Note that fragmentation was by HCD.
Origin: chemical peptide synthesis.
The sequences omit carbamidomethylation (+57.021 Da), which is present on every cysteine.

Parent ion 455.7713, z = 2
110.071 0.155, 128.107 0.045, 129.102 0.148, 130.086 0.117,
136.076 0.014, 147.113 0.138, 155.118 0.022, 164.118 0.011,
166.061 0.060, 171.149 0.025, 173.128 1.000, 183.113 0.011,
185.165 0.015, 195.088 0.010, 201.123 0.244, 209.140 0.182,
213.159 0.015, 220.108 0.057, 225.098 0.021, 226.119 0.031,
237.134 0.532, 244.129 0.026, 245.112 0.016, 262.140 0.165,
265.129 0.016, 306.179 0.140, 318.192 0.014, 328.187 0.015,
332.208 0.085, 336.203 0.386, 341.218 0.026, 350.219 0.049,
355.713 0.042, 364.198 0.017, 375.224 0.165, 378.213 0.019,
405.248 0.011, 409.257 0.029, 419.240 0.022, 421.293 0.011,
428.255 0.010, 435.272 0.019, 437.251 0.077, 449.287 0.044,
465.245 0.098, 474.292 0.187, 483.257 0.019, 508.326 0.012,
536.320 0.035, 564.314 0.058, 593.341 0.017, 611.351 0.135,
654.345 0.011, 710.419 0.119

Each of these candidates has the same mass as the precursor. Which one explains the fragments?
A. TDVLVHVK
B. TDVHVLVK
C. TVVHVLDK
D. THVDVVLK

Option C, TVVHVLDK.

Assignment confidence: confident, 99%
Ions assigned:
110.071: immonium H
129.102: y1-H2O
130.086: y1-NH3
147.113: y1
173.128: a2
183.113: b2-H2O
185.165: internal VL-CO
201.123: b2
209.140: internal VH-CO
213.159: internal VL
237.134: internal VH
244.129: y2-H2O
245.112: y2-NH3
262.140: y2
306.179: y5++
328.187: internal VLD
336.203: internal VVH
350.219: internal HVL
355.713: y6++
375.224: y3
405.248: y7++
409.257: a4
419.240: b4-H2O
435.272: internal VVHV
437.251: b4
449.287: internal VHVL
465.245: internal HVLD
474.292: y4
508.326: a5
536.320: b5
593.341: y5-H2O
611.351: y5
710.419: y6